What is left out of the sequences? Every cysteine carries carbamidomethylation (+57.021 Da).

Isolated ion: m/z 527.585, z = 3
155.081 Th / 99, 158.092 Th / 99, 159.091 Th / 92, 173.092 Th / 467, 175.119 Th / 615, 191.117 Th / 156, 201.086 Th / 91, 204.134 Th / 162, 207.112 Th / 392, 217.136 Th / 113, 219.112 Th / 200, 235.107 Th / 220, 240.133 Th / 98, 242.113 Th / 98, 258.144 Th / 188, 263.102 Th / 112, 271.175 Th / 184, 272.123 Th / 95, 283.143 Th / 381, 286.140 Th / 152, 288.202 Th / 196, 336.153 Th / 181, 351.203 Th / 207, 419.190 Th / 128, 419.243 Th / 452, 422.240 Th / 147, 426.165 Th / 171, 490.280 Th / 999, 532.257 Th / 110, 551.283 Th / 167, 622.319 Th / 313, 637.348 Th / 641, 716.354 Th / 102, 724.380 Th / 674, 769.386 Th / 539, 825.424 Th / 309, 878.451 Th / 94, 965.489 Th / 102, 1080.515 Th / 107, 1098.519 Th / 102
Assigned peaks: {"b2-H2O": 155.081, "y1-NH3": 158.092, "b2": 173.092, "y1": 175.119, "int(FA-CO)": 191.117, "int(AY-CO)": 207.112, "int(FA)": 219.112, "int(AY)": 235.107, "int(FD)": 263.102, "y2-NH3": 271.175, "y2": 288.202, "b3": 336.153, "y3": 419.243, "int(YFD)": 426.165, "y4": 490.280, "y5": 637.348, "y6": 724.380, "y7": 825.424, "y8-H2O": 878.451, "y9-H2O": 965.489, "y10-H2O": 1080.515, "y10": 1098.519}
Sequences that fit:
#1 TAYFDSATSFAMIR [99%]
Modified residues: none
Theoretical neutral mass: 1579.7341 Da
Protein: 3-oxoadipate CoA-succinyl transferase, beta subunit (dxnH, Q5LNX0)
Protein positions: 79-92
Protein's organism: Ruegeria pomeroyi
Neutral mass: 1579.733 Da

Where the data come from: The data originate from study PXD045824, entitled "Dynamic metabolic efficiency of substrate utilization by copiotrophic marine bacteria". The study's record names Alteromonas macleodii and Ruegeria pomeroyi DSS-3. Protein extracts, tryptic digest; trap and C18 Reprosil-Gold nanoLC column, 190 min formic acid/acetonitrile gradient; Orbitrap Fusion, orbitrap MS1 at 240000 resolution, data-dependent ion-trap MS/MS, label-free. Experimental condition: strain: DSS-3; material: cells; medium: acetate. The proteins were cleaved with trypsin. Spectra were acquired on Orbitrap Fusion.